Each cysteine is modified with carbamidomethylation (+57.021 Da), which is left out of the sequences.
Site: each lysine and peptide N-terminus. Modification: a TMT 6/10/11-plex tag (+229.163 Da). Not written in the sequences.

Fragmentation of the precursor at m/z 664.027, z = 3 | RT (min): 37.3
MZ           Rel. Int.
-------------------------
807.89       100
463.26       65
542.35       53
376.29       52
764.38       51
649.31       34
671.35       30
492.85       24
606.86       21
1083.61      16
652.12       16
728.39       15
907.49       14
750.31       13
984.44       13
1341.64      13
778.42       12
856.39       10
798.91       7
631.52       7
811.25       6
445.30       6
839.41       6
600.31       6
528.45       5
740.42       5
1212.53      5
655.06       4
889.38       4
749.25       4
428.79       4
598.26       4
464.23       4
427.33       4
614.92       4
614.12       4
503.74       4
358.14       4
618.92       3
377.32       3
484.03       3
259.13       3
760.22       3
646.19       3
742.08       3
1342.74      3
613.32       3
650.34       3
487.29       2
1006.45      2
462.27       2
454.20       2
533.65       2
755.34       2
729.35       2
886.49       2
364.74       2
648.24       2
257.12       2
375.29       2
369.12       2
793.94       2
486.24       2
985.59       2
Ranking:
#1 EQLQQQVEEWSK | very strong
PTMs: only the fixed ones
Bonds covered: 10 of 11
Precursor neutral mass: 1989.059 Da
Residues whose order the peaks leave open: E1-Q2
Fragment annotation: 376.29 (y1) | 377.32 (y1 iso1) | 445.30 (y2-H2O) | 454.20 (y5(2+)) | 463.26 (y2) | 464.23 (y2 iso1) | 487.29 (b2) | 492.85 (b6(2+)) | 503.74 (y6(2+)) | 542.35 (b7(2+)) | 600.31 (b3) | 606.86 (b8(2+)) | 649.31 (y3) | 650.34 (y3 iso1) | 671.35 (b9(2+)) | 728.39 (b4) | 729.35 (b4 iso1) | 755.34 (b10-H2O(2+)) | 764.38 (b10(2+)) | 778.42 (y4) | 798.91 (b11-H2O(2+)) | 807.89 (b11(2+)) | 839.41 (b5-NH3) | 856.39 (b5) | 889.38 (y5-H2O) | 907.49 (y5) | 984.44 (b6) | 985.59 (b6 iso1) | 1006.45 (y6) | 1083.61 (b7) | 1212.53 (b8) | 1341.64 (b9) | 1342.74 (b9 iso1)

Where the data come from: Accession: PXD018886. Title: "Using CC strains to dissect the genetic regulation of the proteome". The sample was prepared from Mus musculus. Experimental condition: material: liver; strain: Collaborative Cross inbred strains (mixed); mixed: 10 Collaborative Cross mice of both sexes plus pooled reference channel. enzyme=trypsin. Fragment spectra were generated by CID and measured on Orbitrap Fusion Lumos. Fragment tolerance: 0.5 m/z.